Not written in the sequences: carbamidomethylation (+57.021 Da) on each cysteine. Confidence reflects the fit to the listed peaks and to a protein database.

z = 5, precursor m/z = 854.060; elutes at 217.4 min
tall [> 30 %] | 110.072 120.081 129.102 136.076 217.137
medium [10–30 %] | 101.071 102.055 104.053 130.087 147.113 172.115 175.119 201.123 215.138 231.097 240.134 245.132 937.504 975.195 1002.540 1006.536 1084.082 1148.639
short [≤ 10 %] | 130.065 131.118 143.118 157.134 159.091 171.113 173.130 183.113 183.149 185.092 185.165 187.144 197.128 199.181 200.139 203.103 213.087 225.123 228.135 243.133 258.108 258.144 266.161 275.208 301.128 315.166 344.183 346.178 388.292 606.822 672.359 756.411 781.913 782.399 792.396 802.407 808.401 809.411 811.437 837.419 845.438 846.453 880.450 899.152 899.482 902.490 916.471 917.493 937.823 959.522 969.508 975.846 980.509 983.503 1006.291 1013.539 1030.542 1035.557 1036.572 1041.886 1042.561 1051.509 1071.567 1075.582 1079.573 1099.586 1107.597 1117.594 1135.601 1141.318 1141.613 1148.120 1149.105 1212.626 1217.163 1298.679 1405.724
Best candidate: MLTELEKALNSIIDVYHKYSLIKGN(deam)FHAVYRDDLKK
Probability correct: 85%
Could also be: MLTELEKALNSIIDVYHKYSLIKGNFHAVYRDDLKK picked at isotope +1 10%
The 1 Da shift has two readings: isotope or deamidation.
Calculated mass: 4265.2559 Da; Explained intensity: 71%; Cleavages seen: 20 of 35; Protein: Protein S100-A8 (S100A8, P05109)
Fragment assignments for the first candidate: 129.102 (y1-H2O) | 217.137 (a2) | 120.081 (imm. F) | 110.072 (imm. H) | 136.076 (imm. Y) | 104.053 (imm. M) | 245.132 (b2) | 147.113 (y1) | 231.097 (internal-TE) | 1148.639 (y19²⁺) | 102.055 (imm. E) | 240.134 (internal-EK-H2O) | 130.087 (y1-NH3) | 215.138 (internal-LT) | 975.195 (y24³⁺) | 201.123 (internal-SI) | 937.504 (y7) | 173.130 (internal-SI-CO) | 346.178 (b3) | 899.482 (y22³⁺ M+1) | 344.183 (internal-LTE) | 1075.582 (y18-H2O²⁺) | 846.453 (y14²⁺) | 1107.597 (y9) | 187.144 (internal-LT-CO) | 197.128 (internal-LT-H2O) | 782.399 (y13²⁺) | 243.133 (internal-EL) | 606.822 (b11-H2O²⁺) | 388.292 (y3) | 143.118 (internal-AV-CO) | 203.103 (internal-TE-CO) | 1217.163 (y20²⁺) | 917.493 (b16²⁺) | 228.135 (internal-LN) | 266.161 (internal-HK) | 1036.572 (y8) | 1041.886 (y26³⁺) | 672.359 (b12²⁺) | 200.139 (internal-KA) | 275.208 (y2) | 171.113 (internal-AV) | 225.123 (internal-EL-H2O) | 1405.724 (y23²⁺) | 899.152 (y22³⁺) | 1117.594 (y28³⁺) | 258.144 (internal-EK) | 301.128 (internal-YH) | 845.438 (b7) | 1298.679 (y21²⁺) | 959.522 (y16²⁺) | 213.087 (internal-TE-H2O) | 1212.626 (b11-H2O) | 183.113 (internal-SI-H2O) | 315.166 (internal-LNS) | 916.471 (b8)

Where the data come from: The sample derives from Homo sapiens. Experimental condition: material: peripheral blood mononuclear cells; treatment: inflammatory stimulation; extract: nuclear proteins; method: Q Exactive LC-MS/MS. The protease here was trypsin. Which fragmentation method? HCD.